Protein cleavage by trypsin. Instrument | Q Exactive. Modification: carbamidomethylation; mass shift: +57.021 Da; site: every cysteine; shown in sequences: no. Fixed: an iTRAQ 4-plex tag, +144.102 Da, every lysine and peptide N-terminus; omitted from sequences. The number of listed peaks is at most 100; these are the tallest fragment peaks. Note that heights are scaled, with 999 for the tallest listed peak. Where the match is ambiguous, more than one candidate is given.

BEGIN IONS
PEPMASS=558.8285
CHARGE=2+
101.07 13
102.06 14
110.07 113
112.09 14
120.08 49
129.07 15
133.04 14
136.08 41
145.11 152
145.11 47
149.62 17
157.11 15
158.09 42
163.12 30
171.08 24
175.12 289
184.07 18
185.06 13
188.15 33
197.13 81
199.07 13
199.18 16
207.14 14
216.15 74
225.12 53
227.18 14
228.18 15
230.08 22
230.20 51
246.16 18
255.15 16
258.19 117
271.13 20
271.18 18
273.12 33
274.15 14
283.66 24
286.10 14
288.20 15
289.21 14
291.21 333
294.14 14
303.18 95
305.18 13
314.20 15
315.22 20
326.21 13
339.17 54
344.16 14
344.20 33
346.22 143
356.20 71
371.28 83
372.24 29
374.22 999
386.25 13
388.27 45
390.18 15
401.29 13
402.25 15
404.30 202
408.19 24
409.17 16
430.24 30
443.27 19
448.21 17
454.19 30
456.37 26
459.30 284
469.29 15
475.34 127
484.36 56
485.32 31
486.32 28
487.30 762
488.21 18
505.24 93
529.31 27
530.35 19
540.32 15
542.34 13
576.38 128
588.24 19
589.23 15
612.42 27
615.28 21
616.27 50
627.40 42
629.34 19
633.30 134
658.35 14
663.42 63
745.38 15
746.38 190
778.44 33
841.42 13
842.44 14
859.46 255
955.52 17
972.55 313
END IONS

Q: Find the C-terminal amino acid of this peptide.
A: Residue: arginine (R).

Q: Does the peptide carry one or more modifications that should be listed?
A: No modification to report.

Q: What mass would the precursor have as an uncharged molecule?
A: It comes to 1115.642 Da, via (m/z − 1.00728) × 2.

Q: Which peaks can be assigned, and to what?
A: 101.07 Q immonium, 112.09 R-NH3 immonium, 145.11 intact tag, 157.11 y1-H2O, 158.09 y1-NH3, 175.12 y1, 230.20 a1, 258.19 b1, 273.12 y2-NH3, 344.16 internal QNT, 371.28 b2, 456.37 a3, 484.36 b3, 488.21 y4-NH3, 505.24 y4, 612.42 b4, 615.28 y5-H2O, 616.27 y5-NH3, 633.30 y5, 746.38 y6, 842.44 y7-NH3, 859.46 y7

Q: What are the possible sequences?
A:
1. LLLQNTDR (confidence 95%)